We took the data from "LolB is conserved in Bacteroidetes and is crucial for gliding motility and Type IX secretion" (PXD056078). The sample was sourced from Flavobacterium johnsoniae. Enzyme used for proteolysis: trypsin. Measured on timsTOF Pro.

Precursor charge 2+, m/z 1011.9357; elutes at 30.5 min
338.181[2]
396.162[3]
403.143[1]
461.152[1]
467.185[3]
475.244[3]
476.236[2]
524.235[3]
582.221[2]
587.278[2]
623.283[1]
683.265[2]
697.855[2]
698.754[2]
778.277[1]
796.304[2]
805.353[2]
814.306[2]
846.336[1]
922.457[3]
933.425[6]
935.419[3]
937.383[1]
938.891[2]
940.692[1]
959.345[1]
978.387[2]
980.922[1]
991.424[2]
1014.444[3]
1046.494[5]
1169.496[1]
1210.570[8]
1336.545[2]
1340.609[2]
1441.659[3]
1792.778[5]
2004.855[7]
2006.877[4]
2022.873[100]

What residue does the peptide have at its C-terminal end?
R (arginine).

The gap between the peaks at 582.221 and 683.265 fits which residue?
The distance between the peaks is 101.044, which fits the residue mass of threonine (T), 101.048.

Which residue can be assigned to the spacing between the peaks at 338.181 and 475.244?
Between the peaks lies a gap of 137.063, matching histidine (H), for which the residue mass is 137.059.

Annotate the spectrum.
{"y2 +YR": 338.181, "y3 +H": 475.244, "y7": 933.425, "y8 +I": 1046.494, "y10 +MY": 1340.609, "y11 +T": 1441.659, "b3 +MTY": 396.162, "b5 +AD": 582.221, "b6 +T": 683.265, "b7 +M": 814.306, "y13-H2O^2": 805.353, "b7-H2O": 796.304, "b8-H2O": 959.345, "parent": 2022.873}

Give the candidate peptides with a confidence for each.
MTYADTMYINTNEHYR 99%

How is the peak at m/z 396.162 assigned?
What appears at m/z 396.162 is b3, namely the first 3 residues (MTY), charge 1+.

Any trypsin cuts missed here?
None.

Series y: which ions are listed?
y2, y3, y7, y8, y10 and y11.